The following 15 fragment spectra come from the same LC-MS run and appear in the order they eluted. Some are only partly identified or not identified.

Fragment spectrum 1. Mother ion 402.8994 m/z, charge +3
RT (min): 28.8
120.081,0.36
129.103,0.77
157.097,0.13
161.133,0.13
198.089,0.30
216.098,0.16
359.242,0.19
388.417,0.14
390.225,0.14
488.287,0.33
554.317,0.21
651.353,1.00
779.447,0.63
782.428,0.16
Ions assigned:
129.103 → a2
157.097 → b2
198.089 → internal-GSA-H2O
216.098 → internal-GSA
359.242 → y3
390.225 → y6++
488.287 → y4
554.317 → y10++
651.353 → y5
779.447 → y6
Call: VGSALKYEALR
Posterior probability: 0.99
Mods: none | Share of listed intensity explained: 83% | Bonds covered: 6 of 10 | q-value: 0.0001 | From protein: EH domain-binding protein 1-like protein 1 (EHBP1L1, Q8N3D4) | Protein's organism: Homo sapiens

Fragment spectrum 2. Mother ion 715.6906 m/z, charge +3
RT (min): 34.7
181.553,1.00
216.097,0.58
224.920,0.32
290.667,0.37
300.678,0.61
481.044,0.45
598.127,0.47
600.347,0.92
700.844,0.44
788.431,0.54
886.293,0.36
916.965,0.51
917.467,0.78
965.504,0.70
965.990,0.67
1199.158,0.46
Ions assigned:
216.097 → b2
300.678 → y5++
600.347 → y5
788.431 → y7
916.965 → y18++
917.467 → y8
965.504 → y19++
Call: TNPPGGKGSGIFDESTPVQTR
Posterior probability: 0.90
Mods: none | Share of listed intensity explained: 50% | Bonds covered: 5 of 20 | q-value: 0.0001 | From protein: Jupiter microtubule associated homolog 2 (JPT2, Q9H910) | Protein's organism: Homo sapiens

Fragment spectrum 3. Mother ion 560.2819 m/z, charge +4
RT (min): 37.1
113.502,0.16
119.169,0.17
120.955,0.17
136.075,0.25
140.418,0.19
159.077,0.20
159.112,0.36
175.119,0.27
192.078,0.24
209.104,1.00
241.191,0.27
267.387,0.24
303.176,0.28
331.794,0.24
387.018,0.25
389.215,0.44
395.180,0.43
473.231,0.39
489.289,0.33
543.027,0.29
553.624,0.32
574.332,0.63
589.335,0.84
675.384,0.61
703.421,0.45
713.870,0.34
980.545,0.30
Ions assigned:
175.119 → y1
209.104 → b2
303.176 → y3
395.180 → b3
574.332 → y6
675.384 → y7
Call: AHWPTSFHEDKQVTSALAGR
Posterior probability: 0.90
Mods: none | Share of listed intensity explained: 33% | Bonds covered: 6 of 19 | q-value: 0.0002 | From protein: Probable inactive tRNA-specific adenosine deaminase-like protein 3 (ADAT3, Q96EY9) | Protein's organism: Homo sapiens

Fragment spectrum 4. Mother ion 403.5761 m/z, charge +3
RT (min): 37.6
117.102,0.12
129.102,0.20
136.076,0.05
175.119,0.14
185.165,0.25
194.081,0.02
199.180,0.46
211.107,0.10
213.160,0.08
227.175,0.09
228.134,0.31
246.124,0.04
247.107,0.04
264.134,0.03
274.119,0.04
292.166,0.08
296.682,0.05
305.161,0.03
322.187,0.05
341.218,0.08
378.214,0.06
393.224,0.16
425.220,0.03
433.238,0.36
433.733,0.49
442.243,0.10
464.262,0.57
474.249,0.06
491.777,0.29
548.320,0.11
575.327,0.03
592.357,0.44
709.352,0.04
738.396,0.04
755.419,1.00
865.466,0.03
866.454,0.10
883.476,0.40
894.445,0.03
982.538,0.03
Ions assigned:
136.076 → Imm-Y
175.119 → y1
185.165 → internal-LV-CO
199.180 → a2
213.160 → internal-LV
227.175 → b2
228.134 → internal-VQ
292.166 → internal-YK
296.682 → y5++
305.161 → y2-NH3
322.187 → y2
341.218 → internal-LVQ
378.214 → y6++
393.224 → y3
433.733 → y7-NH3++
442.243 → y7++
464.262 → y4
491.777 → y8++
548.320 → y9++
575.327 → y5-NH3
592.357 → y5
738.396 → y6-NH3
755.419 → y6
866.454 → y7-NH3
883.476 → y7
982.538 → y8
Call: LLVQYKAAFR
Posterior probability: 0.99
Mods: none | Share of listed intensity explained: 83% | Bonds covered: 9 of 9 | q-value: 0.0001 | From protein: Vacuolar protein sorting-associated protein 28 homolog (VPS28, Q9UK41) | Protein's organism: Homo sapiens

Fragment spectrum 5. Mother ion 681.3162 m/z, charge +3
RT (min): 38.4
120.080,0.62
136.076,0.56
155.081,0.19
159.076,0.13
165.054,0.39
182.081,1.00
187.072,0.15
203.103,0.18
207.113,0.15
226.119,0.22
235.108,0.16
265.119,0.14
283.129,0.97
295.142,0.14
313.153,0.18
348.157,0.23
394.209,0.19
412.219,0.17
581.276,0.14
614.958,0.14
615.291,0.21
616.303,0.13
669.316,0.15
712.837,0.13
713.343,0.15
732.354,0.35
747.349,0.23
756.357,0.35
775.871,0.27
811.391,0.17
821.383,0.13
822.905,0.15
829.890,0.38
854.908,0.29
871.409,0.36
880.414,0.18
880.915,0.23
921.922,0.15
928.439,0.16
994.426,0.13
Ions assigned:
120.080 → Imm-F
159.076 → a2
187.072 → b2
616.303 → y5
732.354 → y13++
775.871 → y14++
811.391 → y15++
822.905 → y16-CH4SO++
854.908 → y16++
928.439 → y17++
994.426 → y9
Call: GEFSASPMLKSGM[Oxidation]SPEQSR
Posterior probability: 0.90
Mods: oxidation on M13 | Share of listed intensity explained: 25% | Bonds covered: 7 of 18 | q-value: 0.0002 | From protein: Serine/arginine repetitive matrix protein 2 (SRRM2, Q9UQ35) | Protein's organism: Homo sapiens

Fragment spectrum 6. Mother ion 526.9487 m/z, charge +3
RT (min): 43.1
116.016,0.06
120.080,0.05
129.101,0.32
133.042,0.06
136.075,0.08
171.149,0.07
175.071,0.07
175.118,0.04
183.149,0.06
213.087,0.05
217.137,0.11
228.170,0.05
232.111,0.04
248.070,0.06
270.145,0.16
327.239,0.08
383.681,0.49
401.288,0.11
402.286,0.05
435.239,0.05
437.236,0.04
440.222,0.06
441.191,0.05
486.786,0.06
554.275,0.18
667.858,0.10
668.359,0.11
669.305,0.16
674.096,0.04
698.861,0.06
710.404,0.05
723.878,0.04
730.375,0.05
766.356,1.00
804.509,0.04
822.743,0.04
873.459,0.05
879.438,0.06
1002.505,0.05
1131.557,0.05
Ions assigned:
120.080 → Imm-F
175.118 → y1
217.137 → a2
402.286 → y3
486.786 → y9-H2O++
667.858 → y13++
668.359 → y13++ M+1
804.509 → y7
Call: MLGTEGGEGFVVKVR
Posterior probability: 0.90
Mods: none | Share of listed intensity explained: 13% | Bonds covered: 4 of 14 | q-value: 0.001 | From protein: Heterogeneous nuclear ribonucleoprotein H (HNRNPH1, P31943) | Protein's organism: Homo sapiens

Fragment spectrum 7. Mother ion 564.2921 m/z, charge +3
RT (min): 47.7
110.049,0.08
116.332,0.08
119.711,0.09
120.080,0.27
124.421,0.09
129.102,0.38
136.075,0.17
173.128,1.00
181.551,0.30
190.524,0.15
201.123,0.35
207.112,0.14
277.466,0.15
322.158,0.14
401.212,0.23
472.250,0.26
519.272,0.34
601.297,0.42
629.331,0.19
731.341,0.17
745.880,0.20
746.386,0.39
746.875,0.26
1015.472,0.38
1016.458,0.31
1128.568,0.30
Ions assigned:
120.080 → Imm-F
173.128 → a2
201.123 → b2
401.212 → y3
472.250 → y4
601.297 → y5
745.880 → y13++
1015.472 → y9
1128.568 → y10
Call: TVSFKLGDLEEAPER
Posterior probability: 0.90
Mods: none | Share of listed intensity explained: 50% | Bonds covered: 6 of 14 | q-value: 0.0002 | From protein: Sodium-dependent phosphate transporter 1 (SLC20A1, Q8WUM9) | Protein's organism: Homo sapiens

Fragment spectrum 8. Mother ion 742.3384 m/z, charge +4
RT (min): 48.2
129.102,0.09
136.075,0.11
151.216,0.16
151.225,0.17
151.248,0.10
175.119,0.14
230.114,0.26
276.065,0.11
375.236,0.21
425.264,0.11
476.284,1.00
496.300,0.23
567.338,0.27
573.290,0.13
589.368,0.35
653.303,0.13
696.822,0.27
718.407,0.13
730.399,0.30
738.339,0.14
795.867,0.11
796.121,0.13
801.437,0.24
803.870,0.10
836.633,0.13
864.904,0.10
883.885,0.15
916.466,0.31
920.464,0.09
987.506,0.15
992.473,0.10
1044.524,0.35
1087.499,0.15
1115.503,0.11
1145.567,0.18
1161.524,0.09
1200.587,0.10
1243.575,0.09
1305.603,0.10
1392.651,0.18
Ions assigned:
136.075 → Imm-Y
175.119 → y1
230.114 → internal-TQ
276.065 → internal-C[Carbamidomethyl]D
425.264 → y3
496.300 → y4
567.338 → y5
573.290 → y11++
653.303 → y12++
696.822 → y13++
730.399 → y6
801.437 → y7
803.870 → y15++
883.885 → y16++
916.466 → y8
987.506 → y9
1044.524 → y10
1087.499 → b9
1145.567 → y11
1200.587 → b10
1305.603 → y12
Call: GTQNQLRC[Carbamidomethyl]ELC[Carbamidomethyl]DVSC[Carbamidomethyl]TGADAYAAHIR
Posterior probability: 0.99
Mods: carbamidomethylation on C8, carbamidomethylation on C11 and carbamidomethylation on C15 | Share of listed intensity explained: 53% | Bonds covered: 15 of 25 | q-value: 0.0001 | From protein: Zinc finger RNA-binding protein (ZFR, Q96KR1) | Protein's organism: Homo sapiens

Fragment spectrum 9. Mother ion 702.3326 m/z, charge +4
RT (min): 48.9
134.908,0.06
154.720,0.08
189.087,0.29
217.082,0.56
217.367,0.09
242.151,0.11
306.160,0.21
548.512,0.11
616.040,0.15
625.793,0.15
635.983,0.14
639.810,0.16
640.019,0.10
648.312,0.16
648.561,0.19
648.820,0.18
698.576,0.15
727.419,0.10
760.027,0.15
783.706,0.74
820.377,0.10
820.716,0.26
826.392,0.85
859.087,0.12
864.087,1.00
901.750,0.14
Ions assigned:
189.087 → a2
217.082 → b2
242.151 → internal-IQ
306.160 → y2
625.793 → y10++
635.983 → y15+++
648.312 → y21++++
648.561 → y21++++ M+1
760.027 → y18+++
783.706 → y19+++
826.392 → y20+++
864.087 → y21+++
Call: SEIQAEQDRKIEEVRDAMENEMR
Posterior probability: 0.90
Mods: none | Share of listed intensity explained: 72% | Bonds covered: 7 of 22 | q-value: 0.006 | From protein: MICOS complex subunit MIC60 (IMMT, Q16891) | Protein's organism: Homo sapiens

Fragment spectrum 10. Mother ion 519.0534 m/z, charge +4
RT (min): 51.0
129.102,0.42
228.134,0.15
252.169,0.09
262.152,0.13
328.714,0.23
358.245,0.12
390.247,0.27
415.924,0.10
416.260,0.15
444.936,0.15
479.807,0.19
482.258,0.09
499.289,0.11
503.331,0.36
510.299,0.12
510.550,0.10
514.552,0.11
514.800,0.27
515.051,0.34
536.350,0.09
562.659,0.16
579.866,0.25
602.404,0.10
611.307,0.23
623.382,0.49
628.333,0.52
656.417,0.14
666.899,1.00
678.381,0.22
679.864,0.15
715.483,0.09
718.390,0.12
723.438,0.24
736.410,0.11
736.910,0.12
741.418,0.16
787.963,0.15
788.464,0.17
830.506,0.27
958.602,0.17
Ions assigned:
252.169 → y4++
262.152 → y2
358.245 → y6++
390.247 → y3
415.924 → y11+++
416.260 → y11+++ M+1
444.936 → y12+++
479.807 → y8++
482.258 → b4-NH3
499.289 → b4
503.331 → y4
514.552 → prec-H2O++++
514.800 → prec-NH3++++
515.051 → prec-NH3++++ M+1
536.350 → y9++
579.866 → y10++
602.404 → y5
611.307 → b5-NH3
623.382 → y11++
628.333 → b5
666.899 → y12++
679.864 → b12++
715.483 → y6
723.438 → y13++
736.410 → b13++
736.910 → b13++ M+1
741.418 → b6
787.963 → y14++
788.464 → y14++ M+1
830.506 → y7
958.602 → y8
Call: KELQELSSSIKDLVLKSR
Posterior probability: 0.99
Mods: none | Share of listed intensity explained: 81% | Bonds covered: 13 of 17 | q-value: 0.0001 | From protein: E3 UFM1-protein ligase 1 (UFL1, O94874) | Protein's organism: Homo sapiens

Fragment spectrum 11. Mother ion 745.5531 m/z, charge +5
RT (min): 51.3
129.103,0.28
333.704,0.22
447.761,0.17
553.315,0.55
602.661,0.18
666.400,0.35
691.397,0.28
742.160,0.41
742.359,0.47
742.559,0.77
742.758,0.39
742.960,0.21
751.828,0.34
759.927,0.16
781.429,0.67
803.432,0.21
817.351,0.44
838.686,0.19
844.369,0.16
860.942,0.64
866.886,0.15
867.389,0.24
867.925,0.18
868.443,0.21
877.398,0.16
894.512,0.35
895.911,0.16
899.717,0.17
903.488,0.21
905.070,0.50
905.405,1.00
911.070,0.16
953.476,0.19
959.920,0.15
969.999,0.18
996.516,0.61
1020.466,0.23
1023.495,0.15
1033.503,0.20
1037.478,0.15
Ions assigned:
333.704 → y5++
447.761 → y7++
553.315 → y4
602.661 → y16+++
666.400 → y5
691.397 → y12++
742.160 → prec-NH3^5
742.359 → prec-NH3^5 M+1
742.559 → prec-NH3^5 M+2
742.758 → prec-NH3^5 M+3
751.828 → b13++
759.927 → y13++
781.429 → y6
803.432 → y14++
817.351 → b14++
844.369 → b23+++
866.886 → b15++
867.389 → b15++ M+1
877.398 → b24+++
894.512 → y7
903.488 → y16++
911.070 → b25+++
959.920 → b17++
996.516 → y18++
Call: KEDEGVYQC[Carbamidomethyl]HAANMVGEAESHSTVTVLDLSKYR
Posterior probability: 0.90
Mods: carbamidomethylation on C9 | Share of listed intensity explained: 63% | Bonds covered: 14 of 32 | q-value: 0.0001 | From protein: Insulin-like growth factor-binding protein-like 1 (IGFBPL1, Q8WX77) | Protein's organism: Homo sapiens

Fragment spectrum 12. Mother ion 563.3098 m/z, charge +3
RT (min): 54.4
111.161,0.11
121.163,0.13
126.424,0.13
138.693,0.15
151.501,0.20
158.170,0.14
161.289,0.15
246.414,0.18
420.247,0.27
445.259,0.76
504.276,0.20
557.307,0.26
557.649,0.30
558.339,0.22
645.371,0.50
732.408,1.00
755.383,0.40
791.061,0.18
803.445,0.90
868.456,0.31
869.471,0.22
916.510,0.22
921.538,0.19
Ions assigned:
445.259 → y4
557.307 → prec-H2O+++
557.649 → prec-NH3+++
558.339 → y5
645.371 → y6
732.408 → y7
755.383 → b6-NH3
803.445 → y8
868.456 → b7-NH3
916.510 → y9
Call: QC[Carbamidomethyl]LEKLLASSINGVR
Posterior probability: 0.90
Mods: carbamidomethylation on C2 | Share of listed intensity explained: 68% | Bonds covered: 6 of 14 | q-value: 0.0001 | From protein: E3 ubiquitin-protein ligase TRIM32 (TRIM32, Q13049) | Protein's organism: Homo sapiens

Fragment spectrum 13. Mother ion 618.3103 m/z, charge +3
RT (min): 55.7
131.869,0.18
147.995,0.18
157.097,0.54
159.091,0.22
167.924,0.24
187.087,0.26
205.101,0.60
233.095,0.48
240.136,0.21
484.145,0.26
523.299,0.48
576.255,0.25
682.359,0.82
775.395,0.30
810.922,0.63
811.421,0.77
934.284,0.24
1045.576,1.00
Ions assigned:
159.091 → Imm-W
205.101 → a2
233.095 → b2
523.299 → y9++
682.359 → y12++
775.395 → y13++
810.922 → y14++
811.421 → y14++ M+1
1045.576 → y9
Call: TMAWGNFPAEKGQLFR
Posterior probability: 0.90
Mods: none | Share of listed intensity explained: 69% | Bonds covered: 4 of 15 | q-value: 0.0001 | From protein: CREB-regulated transcription coactivator 2 (CRTC2, Q53ET0) | Protein's organism: Homo sapiens

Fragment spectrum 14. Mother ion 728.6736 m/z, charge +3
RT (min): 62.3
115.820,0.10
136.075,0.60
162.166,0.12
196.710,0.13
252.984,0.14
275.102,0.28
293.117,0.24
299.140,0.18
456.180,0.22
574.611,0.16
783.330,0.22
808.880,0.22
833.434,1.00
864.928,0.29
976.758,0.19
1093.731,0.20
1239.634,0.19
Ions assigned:
136.075 → Imm-Y
275.102 → b2-H2O
293.117 → b2
456.180 → b3
833.434 → y7
864.928 → y15++
Call: [Acetyl]-SYYLSSENHLDPGPIYMR
Posterior probability: 0.60

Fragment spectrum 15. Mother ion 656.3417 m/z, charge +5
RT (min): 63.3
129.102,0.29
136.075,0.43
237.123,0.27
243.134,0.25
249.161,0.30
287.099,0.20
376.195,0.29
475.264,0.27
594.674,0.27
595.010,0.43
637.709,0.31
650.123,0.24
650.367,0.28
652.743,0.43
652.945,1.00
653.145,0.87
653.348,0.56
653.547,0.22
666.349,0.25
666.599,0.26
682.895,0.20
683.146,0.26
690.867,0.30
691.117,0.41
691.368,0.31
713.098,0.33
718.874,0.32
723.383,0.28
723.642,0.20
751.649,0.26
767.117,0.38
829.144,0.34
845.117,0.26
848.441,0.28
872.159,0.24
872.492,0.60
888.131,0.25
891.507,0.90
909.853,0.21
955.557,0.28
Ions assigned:
136.075 → Imm-Y
652.743 → prec-H2O^5
652.945 → prec-NH3^5
653.145 → prec-NH3^5 M+1
653.348 → prec-NH3^5 M+2
653.547 → prec-NH3^5 M+3
Call: QFLEVELDQAREKYVQELAAVRADAETR
Posterior probability: 0.60

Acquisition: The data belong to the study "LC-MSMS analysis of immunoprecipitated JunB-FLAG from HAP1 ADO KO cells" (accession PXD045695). Derived from Homo sapiens. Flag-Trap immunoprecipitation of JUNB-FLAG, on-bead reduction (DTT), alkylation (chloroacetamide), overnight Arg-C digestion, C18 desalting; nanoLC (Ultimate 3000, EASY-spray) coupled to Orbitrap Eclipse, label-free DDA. Experimental condition: strain: HAP1; material: cells; genotype: ADO knockout, transfected with JUNB-FLAG plasmid; health: chronic myelogenous leukemia derived cell line; treatment: non-targeting control siRNA; dose: 25 nM siRNA; medium: IMDM; extract: JUNB-FLAG immunoprecipitation (Flag-Trap), Arg-C digest. Precursors were fragmented using HCD; instrument: Orbitrap Eclipse.